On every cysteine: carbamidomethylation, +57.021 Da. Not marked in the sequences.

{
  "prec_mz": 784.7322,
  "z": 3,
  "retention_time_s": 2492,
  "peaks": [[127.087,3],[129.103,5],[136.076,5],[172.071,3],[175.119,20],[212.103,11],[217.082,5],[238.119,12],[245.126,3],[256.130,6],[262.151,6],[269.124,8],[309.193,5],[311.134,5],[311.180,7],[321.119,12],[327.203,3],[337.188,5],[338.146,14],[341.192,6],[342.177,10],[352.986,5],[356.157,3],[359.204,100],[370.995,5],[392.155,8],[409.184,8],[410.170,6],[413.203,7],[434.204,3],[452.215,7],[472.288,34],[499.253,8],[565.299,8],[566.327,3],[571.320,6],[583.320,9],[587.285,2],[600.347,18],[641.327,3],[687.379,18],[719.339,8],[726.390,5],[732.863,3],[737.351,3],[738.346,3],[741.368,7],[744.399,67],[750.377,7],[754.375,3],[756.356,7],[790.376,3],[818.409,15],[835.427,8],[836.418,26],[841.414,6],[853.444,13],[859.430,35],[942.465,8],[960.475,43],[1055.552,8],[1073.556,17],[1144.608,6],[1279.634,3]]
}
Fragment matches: 175.119 y1; 262.151 y2; 359.204 y3; 472.288 y4; 600.347 y5; 687.379 y6; 744.399 y7; 859.430 y8; 960.475 y9; 1073.556 y10; 750.377 y15++; 256.130 b3; 754.375 b8; 853.444 b9; 1279.634 b14; 245.126 y2-NH3; 341.192 y3-H2O; 342.177 y3-NH3; 583.320 y5-NH3; 726.390 y7-H2O; 841.414 y8-H2O; 942.465 y9-H2O; 1055.552 y10-H2O; 741.368 y15-H2O++; 238.119 b3-H2O; 337.188 b4-H2O; 452.215 b5-H2O; 565.299 b6-H2O; 737.351 b8-NH3; 835.427 b9-H2O; 836.418 b9-NH3; 127.087 a2; 172.071 int GN; 212.103 int PN; 217.082 int TD; 269.124 int PNG; 356.157 int PNGS; 413.203 int PTVD
ID: GPTVDLGNVPNGSALTDGSQLPSR (very strong)
PTMs: none; Molecular formula: C98H162N30O37; Monoisotopic mass: 2351.1717 Da; Mass error: +1.3 ppm; Share of listed intensity explained: 78%; Neutral mass: 2351.175 Da

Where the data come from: Organism(s): Homo sapiens. Spectra were acquired by HCD fragmentation.